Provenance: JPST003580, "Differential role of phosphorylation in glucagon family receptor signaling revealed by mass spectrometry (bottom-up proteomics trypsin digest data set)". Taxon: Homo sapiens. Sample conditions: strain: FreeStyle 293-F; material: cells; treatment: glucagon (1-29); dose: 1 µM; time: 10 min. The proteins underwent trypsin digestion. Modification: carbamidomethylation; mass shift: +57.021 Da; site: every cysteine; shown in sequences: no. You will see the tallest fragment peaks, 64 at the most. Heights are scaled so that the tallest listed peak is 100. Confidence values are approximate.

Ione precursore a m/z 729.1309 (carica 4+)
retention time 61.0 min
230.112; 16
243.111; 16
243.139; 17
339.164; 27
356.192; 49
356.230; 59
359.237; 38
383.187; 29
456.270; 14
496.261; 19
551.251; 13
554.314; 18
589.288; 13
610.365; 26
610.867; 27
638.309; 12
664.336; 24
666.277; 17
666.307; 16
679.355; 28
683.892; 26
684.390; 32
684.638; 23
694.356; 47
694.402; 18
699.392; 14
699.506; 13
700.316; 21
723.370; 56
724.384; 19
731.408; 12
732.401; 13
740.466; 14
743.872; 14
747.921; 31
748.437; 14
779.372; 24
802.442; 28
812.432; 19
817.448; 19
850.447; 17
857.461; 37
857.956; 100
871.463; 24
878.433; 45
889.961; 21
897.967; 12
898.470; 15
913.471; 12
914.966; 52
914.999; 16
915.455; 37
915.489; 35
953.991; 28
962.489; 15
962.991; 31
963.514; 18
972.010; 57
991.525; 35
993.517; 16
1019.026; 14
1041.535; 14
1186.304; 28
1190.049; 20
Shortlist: no reliable match